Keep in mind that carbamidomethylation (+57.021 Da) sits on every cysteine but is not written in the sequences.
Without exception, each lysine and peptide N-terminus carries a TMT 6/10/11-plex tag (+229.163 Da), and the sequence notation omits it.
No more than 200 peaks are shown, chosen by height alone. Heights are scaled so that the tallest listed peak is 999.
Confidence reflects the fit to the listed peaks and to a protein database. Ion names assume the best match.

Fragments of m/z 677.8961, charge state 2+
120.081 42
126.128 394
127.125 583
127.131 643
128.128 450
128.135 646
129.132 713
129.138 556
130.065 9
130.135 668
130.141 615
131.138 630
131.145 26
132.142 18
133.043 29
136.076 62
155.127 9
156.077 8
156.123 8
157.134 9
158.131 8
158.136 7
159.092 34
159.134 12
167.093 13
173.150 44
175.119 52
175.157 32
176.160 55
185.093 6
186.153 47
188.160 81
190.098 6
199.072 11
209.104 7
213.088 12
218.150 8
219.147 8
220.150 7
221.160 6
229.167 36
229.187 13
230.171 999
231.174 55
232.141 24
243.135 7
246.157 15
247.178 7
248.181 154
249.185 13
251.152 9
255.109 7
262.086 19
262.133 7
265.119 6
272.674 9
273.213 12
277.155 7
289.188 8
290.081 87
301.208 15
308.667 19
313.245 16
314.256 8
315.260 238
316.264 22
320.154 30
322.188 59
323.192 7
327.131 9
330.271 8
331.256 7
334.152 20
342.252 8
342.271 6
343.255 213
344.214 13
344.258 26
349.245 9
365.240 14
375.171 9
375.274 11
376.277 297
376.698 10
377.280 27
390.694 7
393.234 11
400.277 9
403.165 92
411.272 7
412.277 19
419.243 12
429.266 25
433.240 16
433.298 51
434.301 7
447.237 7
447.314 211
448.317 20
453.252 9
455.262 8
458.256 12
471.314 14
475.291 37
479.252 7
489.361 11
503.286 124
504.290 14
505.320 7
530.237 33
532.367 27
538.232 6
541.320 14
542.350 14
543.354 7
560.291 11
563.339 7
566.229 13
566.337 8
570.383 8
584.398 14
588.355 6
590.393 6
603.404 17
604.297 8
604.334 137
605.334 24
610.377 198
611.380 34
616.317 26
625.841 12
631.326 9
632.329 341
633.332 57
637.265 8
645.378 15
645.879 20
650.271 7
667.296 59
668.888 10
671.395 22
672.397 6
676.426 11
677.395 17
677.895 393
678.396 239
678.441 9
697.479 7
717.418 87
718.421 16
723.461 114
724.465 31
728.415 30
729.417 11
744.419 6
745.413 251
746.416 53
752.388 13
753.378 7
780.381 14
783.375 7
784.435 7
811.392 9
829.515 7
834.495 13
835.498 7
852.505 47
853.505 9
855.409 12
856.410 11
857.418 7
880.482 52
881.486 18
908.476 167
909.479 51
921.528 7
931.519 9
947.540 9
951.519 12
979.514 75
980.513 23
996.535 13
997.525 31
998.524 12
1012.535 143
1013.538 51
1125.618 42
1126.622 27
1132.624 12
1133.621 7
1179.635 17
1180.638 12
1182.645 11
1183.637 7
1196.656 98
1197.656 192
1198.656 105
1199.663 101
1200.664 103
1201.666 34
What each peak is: 230.171 = whole tag, 129.132 = reporter, 130.135 = reporter, 128.135 = reporter, 127.131 = reporter, 131.138 = reporter, 130.141 = reporter, 127.125 = reporter, 129.138 = reporter, 128.128 = reporter, 126.128 = reporter, 677.895 = prec++, 632.329 = b3, 376.277 = y1, 745.413 = b4, 678.396 = prec++ 13C, 315.260 = a1, 343.255 = b1, 447.314 = y2, 610.377 = y3, 908.476 = b5, 1012.535 = y6, 604.334 = a3, 503.286 = b2, 723.461 = y4, 403.165 = internal-CEL, 717.418 = a4, 290.081 = internal-CE, 979.514 = b6, 136.076 = imm. Y, 633.332 = b3 13C, 231.174 = whole tag 13C, 746.416 = b4 13C, 880.482 = a5, 909.479 = b5 13C, 852.505 = y5, 475.291 = a2, 611.380 = y3 13C, 724.465 = y4 13C, 133.043 = imm. C(cam), 377.280 = y1 13C, 131.145 = reporter, 344.258 = b1 13C, 605.334 = a3 13C, 980.513 = b6 13C, 316.264 = a1 13C, 448.317 = y2 13C, 262.086 = internal-CE-CO, 132.142 = reporter 13C, 881.486 = a5 13C, 718.421 = a4 13C, 504.290 = b2 13C, 834.495 = y5-H2O, 566.229 = internal-CELY, 951.519 = a6, 668.888 = prec-H2O++, 853.505 = y5 13C, 243.135 = internal-EL, 277.155 = internal-LY, 835.498 = y5-H2O 13C
Hits: {"LCELYAK": "weak, 50%", "ICELYAK": "weak, 50%"}
I/L variants: identical fragment masses.
Precursor neutral mass: 1353.778 Da
Likely interfering peptide: LGAILTPNDGR (2+, m/z 678.40): 175.119 = y1, 232.141 = y2, 400.277 = b2, 471.314 = b3, 584.398 = b4, 697.479 = b5, 1013.538 = y10

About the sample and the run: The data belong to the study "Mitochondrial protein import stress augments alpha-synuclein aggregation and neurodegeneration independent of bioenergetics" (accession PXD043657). The sample analysed here came from Mus musculus. The digest was prepared with trypsin. Analysis was carried out on Orbitrap Fusion Lumos.